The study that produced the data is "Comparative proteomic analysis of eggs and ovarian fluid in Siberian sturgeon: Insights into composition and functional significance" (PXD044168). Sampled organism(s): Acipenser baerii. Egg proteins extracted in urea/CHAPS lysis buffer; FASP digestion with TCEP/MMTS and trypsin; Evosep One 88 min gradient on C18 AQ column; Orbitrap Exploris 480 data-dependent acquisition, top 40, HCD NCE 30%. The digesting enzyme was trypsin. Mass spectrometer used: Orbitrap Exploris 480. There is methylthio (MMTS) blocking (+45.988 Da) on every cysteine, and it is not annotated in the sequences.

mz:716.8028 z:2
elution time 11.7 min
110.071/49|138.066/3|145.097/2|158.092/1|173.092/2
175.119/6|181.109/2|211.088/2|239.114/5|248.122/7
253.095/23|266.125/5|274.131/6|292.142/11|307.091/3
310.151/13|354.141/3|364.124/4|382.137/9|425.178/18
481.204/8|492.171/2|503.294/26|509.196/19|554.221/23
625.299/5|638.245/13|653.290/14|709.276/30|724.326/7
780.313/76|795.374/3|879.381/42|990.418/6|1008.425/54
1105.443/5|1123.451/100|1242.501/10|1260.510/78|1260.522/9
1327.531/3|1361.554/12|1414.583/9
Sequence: TAHDEVAAEGQCR 99%
Calculated mass: 1431.5871 Da; Share of listed intensity explained: 87%; Measured neutral mass: 1431.591 Da; Residues the ladder does not order: T1-A2, G10-C12
Annotation: 110.071 is H immonium, 145.097 is a2, 158.092 is y1-NH3, 173.092 is b2, 175.119 is y1, 253.095 is internal-HD, 292.142 is b3-H2O, 307.091 is y2-NH3, 310.151 is b3, 364.124 is internal-HDE-H2O, 382.137 is internal-HDE, 425.178 is b4, 481.204 is internal-HDEV, 492.171 is y4-NH3, 509.196 is y4, 554.221 is b5, 625.299 is a6, 638.245 is y5, 653.290 is b6, 709.276 is y6, 724.326 is b7, 780.313 is y7, 879.381 is y8, 990.418 is y9-H2O, 1008.425 is y9, 1105.443 is y10-H2O, 1123.451 is y10, 1242.501 is y11-H2O, 1260.510 is y11